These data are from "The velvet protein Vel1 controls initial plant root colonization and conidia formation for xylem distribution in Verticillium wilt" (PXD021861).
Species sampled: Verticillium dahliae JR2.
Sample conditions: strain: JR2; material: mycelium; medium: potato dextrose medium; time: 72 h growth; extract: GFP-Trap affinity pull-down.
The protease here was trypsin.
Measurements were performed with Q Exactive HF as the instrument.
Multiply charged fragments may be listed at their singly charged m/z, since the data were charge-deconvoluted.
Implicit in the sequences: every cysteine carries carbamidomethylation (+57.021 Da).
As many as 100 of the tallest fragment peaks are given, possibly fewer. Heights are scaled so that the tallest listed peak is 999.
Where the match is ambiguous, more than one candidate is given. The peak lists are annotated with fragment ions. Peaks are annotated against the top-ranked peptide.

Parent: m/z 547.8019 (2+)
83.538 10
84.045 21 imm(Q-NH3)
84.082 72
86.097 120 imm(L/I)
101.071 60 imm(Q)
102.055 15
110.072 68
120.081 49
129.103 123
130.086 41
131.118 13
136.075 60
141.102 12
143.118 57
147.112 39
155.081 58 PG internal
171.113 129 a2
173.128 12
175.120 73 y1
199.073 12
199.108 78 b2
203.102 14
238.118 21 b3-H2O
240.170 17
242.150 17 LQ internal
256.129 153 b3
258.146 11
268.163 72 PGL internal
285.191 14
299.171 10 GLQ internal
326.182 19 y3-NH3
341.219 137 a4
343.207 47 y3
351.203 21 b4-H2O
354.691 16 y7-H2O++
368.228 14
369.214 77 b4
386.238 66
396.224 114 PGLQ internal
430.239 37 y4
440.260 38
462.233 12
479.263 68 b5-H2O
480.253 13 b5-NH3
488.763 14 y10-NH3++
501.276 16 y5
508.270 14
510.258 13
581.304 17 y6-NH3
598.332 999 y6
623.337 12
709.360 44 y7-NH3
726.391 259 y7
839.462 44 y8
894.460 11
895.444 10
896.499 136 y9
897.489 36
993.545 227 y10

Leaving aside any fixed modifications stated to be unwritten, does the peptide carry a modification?
Nope.

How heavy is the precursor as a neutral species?
Take the m/z, subtract 1.00728, multiply what remains by 2, and you get 1093.589 Da.

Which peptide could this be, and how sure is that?
TPGLQPASPAR - almost certain

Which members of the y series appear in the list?
y1, y3, y4, y5, y6, y7, y8, y9 and y10.

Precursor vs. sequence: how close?
The calculated m/z equals 547.8013; accordingly, the error equals +1.1 ppm.

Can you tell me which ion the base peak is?
m/z: 598.332 | Ion: y6 | Description: the last 6 residues (PASPAR), charge 1+

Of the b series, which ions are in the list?
b2, b3 and b4.